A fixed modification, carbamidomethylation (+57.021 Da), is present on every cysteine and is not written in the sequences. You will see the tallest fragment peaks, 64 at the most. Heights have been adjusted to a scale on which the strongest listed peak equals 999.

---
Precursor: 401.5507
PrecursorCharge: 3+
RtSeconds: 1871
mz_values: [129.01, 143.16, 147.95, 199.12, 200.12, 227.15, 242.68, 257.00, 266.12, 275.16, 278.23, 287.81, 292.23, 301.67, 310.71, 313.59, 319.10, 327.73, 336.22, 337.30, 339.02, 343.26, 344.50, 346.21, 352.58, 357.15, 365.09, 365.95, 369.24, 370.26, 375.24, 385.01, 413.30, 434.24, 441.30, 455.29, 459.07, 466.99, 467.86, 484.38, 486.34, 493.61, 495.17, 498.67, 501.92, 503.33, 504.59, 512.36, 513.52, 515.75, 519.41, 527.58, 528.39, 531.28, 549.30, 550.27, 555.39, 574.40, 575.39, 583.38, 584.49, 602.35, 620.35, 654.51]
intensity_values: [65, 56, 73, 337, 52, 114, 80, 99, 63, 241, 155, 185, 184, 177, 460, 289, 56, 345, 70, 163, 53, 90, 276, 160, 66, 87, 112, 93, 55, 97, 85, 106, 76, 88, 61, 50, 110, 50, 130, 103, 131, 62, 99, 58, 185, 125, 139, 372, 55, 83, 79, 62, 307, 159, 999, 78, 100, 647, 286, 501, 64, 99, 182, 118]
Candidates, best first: {"AAKAAVAAN[Deamidated]GTKE": "99%"}
Modified residues: deamidation on N9
Molecular formula: C50H87N15O19
Theoretical neutral mass: 1201.6303 Da
Explained intensity: 43%
Bond coverage: 8 of 12
Protein: Protein gar2 (gar2, P41891)
Protein's organism: Schizosaccharomyces pombe
Fragment assignments: 143.16 = b2; 147.95 = y1; 257.00 = b6++; 292.23 = b7++; 310.71 = y6++; 327.73 = b8++; 346.21 = y7++; 413.30 = b5; 434.24 = y4; 466.99 = y10++; 512.36 = b6; 513.52 = b6 iso1; 528.39 = b12++; 531.28 = y5-H2O or y11++; 549.30 = y5; 550.27 = y5 iso1; 583.38 = b7; 584.49 = b7 iso1; 620.35 = y6; 654.51 = b8

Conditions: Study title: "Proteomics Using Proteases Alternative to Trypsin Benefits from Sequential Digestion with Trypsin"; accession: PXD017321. Source organism: Schizosaccharomyces pombe OY26. Conditions of this sample: strain: oy26; material: whole cell lysate; extract: in-gel digest with GluC. The digesting enzyme was Glu-C. Instrument and fragmentation method: LTQ Orbitrap Elite, CID. MS2 resolution: low (0.5 m/z tolerance).